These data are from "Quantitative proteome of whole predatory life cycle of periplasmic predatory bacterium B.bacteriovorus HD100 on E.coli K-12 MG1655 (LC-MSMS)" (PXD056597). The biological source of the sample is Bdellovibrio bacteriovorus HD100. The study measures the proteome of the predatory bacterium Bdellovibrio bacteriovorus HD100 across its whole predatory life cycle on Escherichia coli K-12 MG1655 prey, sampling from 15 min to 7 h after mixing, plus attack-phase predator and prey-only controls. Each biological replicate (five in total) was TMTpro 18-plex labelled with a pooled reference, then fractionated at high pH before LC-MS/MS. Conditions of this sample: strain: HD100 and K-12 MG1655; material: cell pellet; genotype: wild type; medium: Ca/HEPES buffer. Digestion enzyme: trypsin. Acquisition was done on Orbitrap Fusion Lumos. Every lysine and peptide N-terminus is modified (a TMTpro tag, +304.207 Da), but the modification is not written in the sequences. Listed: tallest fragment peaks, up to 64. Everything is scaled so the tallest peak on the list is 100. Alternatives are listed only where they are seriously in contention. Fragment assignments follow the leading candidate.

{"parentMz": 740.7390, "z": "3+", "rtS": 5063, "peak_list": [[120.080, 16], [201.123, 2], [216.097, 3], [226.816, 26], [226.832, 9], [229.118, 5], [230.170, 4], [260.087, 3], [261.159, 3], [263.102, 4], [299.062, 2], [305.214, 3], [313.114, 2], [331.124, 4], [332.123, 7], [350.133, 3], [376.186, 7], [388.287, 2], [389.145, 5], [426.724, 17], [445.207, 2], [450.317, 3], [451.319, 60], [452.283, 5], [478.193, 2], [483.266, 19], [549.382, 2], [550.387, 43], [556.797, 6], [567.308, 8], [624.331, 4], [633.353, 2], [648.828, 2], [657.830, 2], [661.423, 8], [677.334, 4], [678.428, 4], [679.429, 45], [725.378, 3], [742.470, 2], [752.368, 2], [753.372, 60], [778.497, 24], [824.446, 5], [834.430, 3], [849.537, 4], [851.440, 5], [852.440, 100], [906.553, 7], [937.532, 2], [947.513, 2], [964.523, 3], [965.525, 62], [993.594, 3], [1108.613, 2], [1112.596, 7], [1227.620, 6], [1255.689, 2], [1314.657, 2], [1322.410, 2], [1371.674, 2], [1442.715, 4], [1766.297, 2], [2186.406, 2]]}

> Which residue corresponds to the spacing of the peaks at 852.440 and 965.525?
With a residue mass of 113.084, leucine or isoleucine (L/I) matches the gap of 113.085.

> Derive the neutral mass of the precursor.
It comes to 2219.195 Da, via (m/z − 1.00728) × 3.

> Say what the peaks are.
451.319,y1
550.387,y2
679.429,y3
778.497,y4
849.537,y5
906.553,y6
993.594,y7
1108.613,y8
1255.689,y9
452.283,b1
567.308,b2
624.331,b3
753.372,b4
852.440,b5
965.525,b6
1112.596,b7
1227.620,b8
1314.657,b9
1371.674,b10
1442.715,b11
661.423,y3-H2O
834.430,b5-H2O
947.513,b6-H2O
725.378,a4
824.446,a5
937.532,a6
201.123,int(EV-CO)
216.097,int(SGA)
229.118,int(EV)
260.087,int(DSG)
261.159,int(LF)
263.102,int(FD)
331.124,int(DSGA)
332.123,int(FDS-H2O)
350.133,int(FDS)
376.186,int(LFD)
120.080,imm(F)
305.214,cleaved tag

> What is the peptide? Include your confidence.
  FDGEVLFDSGAVEVK, 99%